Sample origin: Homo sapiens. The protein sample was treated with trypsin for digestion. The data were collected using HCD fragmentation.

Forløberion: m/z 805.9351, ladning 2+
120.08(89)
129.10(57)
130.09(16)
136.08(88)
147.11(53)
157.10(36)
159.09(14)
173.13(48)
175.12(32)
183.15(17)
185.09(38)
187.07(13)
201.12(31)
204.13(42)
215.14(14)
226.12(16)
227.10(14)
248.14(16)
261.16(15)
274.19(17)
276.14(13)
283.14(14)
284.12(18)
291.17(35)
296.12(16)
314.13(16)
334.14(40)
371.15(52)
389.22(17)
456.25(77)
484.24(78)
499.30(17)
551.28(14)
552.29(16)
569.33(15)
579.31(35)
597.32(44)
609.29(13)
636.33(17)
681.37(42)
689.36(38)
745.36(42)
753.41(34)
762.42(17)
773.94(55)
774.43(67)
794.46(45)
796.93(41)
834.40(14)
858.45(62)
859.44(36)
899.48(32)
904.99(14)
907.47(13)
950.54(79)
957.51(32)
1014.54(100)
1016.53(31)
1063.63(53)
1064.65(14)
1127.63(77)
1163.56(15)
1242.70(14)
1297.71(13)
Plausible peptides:
* SPEGLLGVLGHM[+15.9949]LSGK (99%)
Mods: oxidation on M12
Monoisotopic mass: 1609.8498 Da
Protein: Mediator of RNA polymerase II transcription subunit 24 (MED24, O75448)
Protein positions: 431-446
Precursor neutral mass: 1609.856 Da
Identified fragments: {"y1-H2O": 129.10, "y1-NH3": 130.09, "y1": 147.11, "a2": 157.10, "int LS-CO": 173.13, "b2": 185.09, "int EG": 187.07, "int LS": 201.12, "y2": 204.13, "int PE": 227.10, "int PEG": 284.12, "y3": 291.17, "b3-H2O": 296.12, "b3": 314.13, "b4": 371.15, "a5": 456.25, "b5": 484.24, "y5": 551.28, "a6": 569.33, "b6-H2O": 579.31, "b6": 597.32, "b7-H2O": 636.33, "y7-CH4SO": 681.37, "y7": 745.36, "b8": 753.41, "y15^2": 762.42, "y8-CH4SO": 794.46, "parent-H2O^2": 796.93, "y8": 858.45, "y10-CH4SO": 950.54, "y9": 957.51, "y10": 1014.54, "y11-CH4SO": 1063.63, "y11": 1127.63, "y13": 1297.71}